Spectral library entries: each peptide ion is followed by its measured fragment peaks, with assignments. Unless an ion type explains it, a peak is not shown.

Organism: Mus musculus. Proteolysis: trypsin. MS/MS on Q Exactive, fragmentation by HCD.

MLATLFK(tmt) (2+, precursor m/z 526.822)
104.05 26 M immonium
120.08 22 F immonium
145.10 3 internal AT-28
155.08 4 internal AT-18
157.13 4 internal LA-28
173.09 9 internal AT
185.13 5 internal LA
187.14 12 internal TL-28
197.13 6 internal TL-18
215.14 4 internal TL
217.14 100 a2
230.17 46 intact tag
245.13 41 b2
268.17 19 internal LAT-18
286.18 6 internal LAT
316.17 11 b3
376.28 61 y1
399.21 5 b4-18
523.34 81 y2
636.43 24 y3
737.47 17 y4
790.50 4 y5-18
808.51 18 y5
Certainty: 98%

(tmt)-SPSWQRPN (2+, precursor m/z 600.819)
101.07 10 Q immonium
112.09 14 R-17 immonium
159.09 29 W immonium
185.09 4 internal PS
213.09 11 y2-17
230.11 51 y2
230.17 74 intact tag
289.21 32 a1
315.14 5 internal WQ
317.20 51 b1
369.19 9 y3-17
473.29 5 a3
483.28 4 b3-18
486.27 27 b6(2+)
499.23 8 internal PSWQ
501.29 34 b3
534.79 4 b7(2+)
592.31 100 precursor-17(2+)
655.33 7 internal PSWQR
659.37 16 a4
669.35 4 b4-18
687.36 21 b4
815.42 16 b5
867.41 24 y7-17
884.44 31 y7
Certainty: 99%